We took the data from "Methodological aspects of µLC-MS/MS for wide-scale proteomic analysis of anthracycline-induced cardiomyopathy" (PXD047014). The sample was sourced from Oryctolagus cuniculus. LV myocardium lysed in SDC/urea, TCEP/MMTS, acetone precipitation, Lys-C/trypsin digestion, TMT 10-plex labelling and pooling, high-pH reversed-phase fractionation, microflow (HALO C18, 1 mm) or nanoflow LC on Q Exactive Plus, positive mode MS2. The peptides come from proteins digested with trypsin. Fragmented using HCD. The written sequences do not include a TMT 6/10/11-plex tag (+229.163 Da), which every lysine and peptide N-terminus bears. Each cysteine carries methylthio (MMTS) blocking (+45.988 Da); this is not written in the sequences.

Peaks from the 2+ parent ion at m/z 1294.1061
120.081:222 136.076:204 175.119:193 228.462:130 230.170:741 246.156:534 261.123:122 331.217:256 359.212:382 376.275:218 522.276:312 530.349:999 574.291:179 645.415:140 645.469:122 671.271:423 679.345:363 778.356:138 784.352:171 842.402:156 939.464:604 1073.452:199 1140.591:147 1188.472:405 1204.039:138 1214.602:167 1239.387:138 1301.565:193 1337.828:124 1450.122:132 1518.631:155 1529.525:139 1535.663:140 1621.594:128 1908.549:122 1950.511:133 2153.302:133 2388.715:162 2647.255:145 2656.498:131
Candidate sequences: {"EYCISSDDLFSLPYCPGK": 0.99}
Modified residues: only the fixed ones; Elemental formula: C109[13C]8H177N21[15N]2O34S4; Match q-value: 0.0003; Source protein: Thioredoxin reductase 1, cytoplasmic (TXNRD1, G1SKS9); Position in protein: 429-446; Order not fixed by the main ion series: S5-D7, F10-S11, P16-G17
Marked peaks: 120.081 imm(F), 136.076 imm(Y), 230.170 intact tag, 261.123 internal-PY, 331.217 a1, 359.212 b1, 376.275 y1, 522.276 b2, 530.349 y3, 671.271 b3, 679.345 y4, 784.352 b4, 842.402 y5, 939.464 y6, 1073.452 b7, 1188.472 b8, 1301.565 b9, 1535.663 b11